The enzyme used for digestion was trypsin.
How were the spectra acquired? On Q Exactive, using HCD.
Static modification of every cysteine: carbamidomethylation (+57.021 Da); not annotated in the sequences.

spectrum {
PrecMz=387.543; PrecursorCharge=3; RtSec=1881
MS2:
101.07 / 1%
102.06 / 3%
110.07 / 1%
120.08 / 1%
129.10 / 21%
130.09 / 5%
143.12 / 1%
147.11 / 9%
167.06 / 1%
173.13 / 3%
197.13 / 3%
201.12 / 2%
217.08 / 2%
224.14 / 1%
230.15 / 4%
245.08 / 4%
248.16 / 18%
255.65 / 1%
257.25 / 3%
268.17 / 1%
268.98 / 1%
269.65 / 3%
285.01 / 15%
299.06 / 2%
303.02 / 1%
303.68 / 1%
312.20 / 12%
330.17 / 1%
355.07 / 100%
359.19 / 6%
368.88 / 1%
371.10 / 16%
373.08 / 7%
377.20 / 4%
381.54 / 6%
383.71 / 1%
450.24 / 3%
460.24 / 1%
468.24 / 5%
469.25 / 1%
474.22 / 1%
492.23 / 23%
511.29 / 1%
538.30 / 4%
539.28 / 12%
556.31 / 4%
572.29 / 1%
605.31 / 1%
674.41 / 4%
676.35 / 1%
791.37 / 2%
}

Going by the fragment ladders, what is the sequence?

The neutral mass of the precursor (m/z 387.543, 3+) is 1159.607 Da.

y ladder from the C-terminus, baseline water + proton = 19.018:
y1 147.11: +128.09 = K
y2 248.16: +101.05 = T
y3 377.20: +129.04 = E
y4 492.23: +115.03 = D
y5 605.31: +113.08 = L/I
y6 676.35: +71.04 = A
y7 791.37: +115.02 = D
Difference between MH+ and the last y ion: 369.24 = a gap, not read here

So far the sequence reads {369.24}DALDETK, with masses in place of the unread parts. Each L may be isoleucine.

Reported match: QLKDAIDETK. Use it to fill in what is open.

Gap 369.24 -> QLK (369.238)
Total: 1159.608 Da calculated, 1159.607 Da from the precursor.

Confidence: firm
Ion assignments: 101.07 [a(1)]; 102.06 [E immonium]; 129.10 [y(1)-18]; 130.09 [y(1)-17]; 147.11 [y(1)]; 224.14 [b(2)-18]; 230.15 [y(2)-18]; 248.16 [y(2)]; 269.65 [b(5)-18^2]; 330.17 [y(6)-17^2]; 359.19 [y(3)-18]; 377.20 [y(3)]; 381.54 [precursor-18^3]; 383.71 [b(7)-18^2]; 460.24 [y(8)^2]; 468.24 [b(4)-17]; 474.22 [y(4)-18]; 492.23 [y(4)]; 538.30 [b(5)-18]; 539.28 [b(5)-17]; 556.31 [b(5)]; 605.31 [y(5)]; 676.35 [y(6)]; 791.37 [y(7)]